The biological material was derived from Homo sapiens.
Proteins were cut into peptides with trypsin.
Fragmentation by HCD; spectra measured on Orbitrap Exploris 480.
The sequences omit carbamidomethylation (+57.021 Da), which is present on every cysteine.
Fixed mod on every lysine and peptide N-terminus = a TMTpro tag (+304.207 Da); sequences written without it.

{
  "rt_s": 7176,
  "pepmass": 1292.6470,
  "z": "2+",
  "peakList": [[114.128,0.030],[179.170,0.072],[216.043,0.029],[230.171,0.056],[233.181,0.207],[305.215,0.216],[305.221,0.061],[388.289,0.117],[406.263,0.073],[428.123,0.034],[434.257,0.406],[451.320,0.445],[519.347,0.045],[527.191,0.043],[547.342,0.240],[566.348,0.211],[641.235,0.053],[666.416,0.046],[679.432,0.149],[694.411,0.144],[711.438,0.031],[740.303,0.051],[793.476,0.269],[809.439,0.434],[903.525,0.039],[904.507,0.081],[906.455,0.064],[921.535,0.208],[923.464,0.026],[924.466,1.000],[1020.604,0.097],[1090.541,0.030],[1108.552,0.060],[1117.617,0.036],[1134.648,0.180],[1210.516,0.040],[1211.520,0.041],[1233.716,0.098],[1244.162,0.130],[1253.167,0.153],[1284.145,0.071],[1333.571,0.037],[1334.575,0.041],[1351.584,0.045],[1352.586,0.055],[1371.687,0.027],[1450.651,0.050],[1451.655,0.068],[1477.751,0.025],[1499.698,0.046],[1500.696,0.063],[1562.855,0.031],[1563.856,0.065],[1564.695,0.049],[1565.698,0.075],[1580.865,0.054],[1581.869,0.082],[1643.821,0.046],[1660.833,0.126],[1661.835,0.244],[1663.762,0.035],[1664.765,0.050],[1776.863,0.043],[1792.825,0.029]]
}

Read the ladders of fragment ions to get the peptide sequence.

The precursor sits at m/z 1292.6470 with charge 2+, so the neutral mass is 2583.279 Da.

From a start of water plus a proton (19.018), the y ions read from the C-terminal end:
y1 451.320: +432.302 = K(+304.21)
y2 566.348: +115.028 = D
y3 679.432: +113.084 = L/I
y4 793.476: +114.044 = N
y5 921.535: +128.059 = Q
y6 1020.604: +99.069 = V
y7 1134.648: +114.044 = N
y8 1233.716: +99.068 = V
y 1660.833: +427.117 = residues not identified by this step
Gap between the last y ion and the whole peptide (MH+): 923.45 = residues not identified by this step

Reading from the N-terminal end, the b series starts at a proton (1.007):
b1 434.257: +433.250 = E with the terminal +304.21
b2 547.342: +113.085 = L/I
b3 694.411: +147.069 = F
b4 809.439: +115.028 = D
b5 924.466: +115.027 = D
b7 1108.552: +184.086 = tentatively P + S, order unknown
b8 1351.584: +243.032 = Y(+79.97)
b9 1450.651: +99.067 = V
b10 1564.695: +114.044 = N
b11 1663.762: +99.067 = V

Partial sequence: ELFDD[gap 184.086]Y[Phospho]VNVQNLDK. Any L could be I.

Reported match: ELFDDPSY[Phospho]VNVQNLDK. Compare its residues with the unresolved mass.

- PS: calculated 184.085, observed 184.086
Calculated mass 2583.275 Da; observed 2583.279 Da.

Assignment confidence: 99%
Marked peaks: {"Y(ph) immonium": 216.043, "intact tag": 305.215, "a1": 406.263, "int(PSY[Phospho])": 428.123, "b1": 434.257, "y1": 451.320, "a2": 519.347, "int(PSY[Phospho]V)": 527.191, "b2": 547.342, "y2": 566.348, "int(PSY[Phospho]VN)": 641.235, "a3": 666.416, "y3": 679.432, "b3": 694.411, "int(PSY[Phospho]VNV)": 740.303, "y4": 793.476, "b4": 809.439, "y5-H2O": 903.525, "y5-NH3": 904.507, "b5-H2O": 906.455, "y5": 921.535, "b5": 924.466, "y6": 1020.604, "b7-H2O": 1090.541, "b7": 1108.552, "y7-NH3": 1117.617, "y7": 1134.648, "y8": 1233.716, "precursor-NH3++": 1284.145, "b8-H2O": 1333.571, "b8-H2O isotope": 1334.575, "b8": 1351.584, "b8 isotope": 1352.586, "b9": 1450.651, "b9 isotope": 1451.655, "b10": 1564.695, "b10 isotope": 1565.698, "y11": 1660.833, "y11 isotope": 1661.835, "b11": 1663.762, "b11 isotope": 1664.765}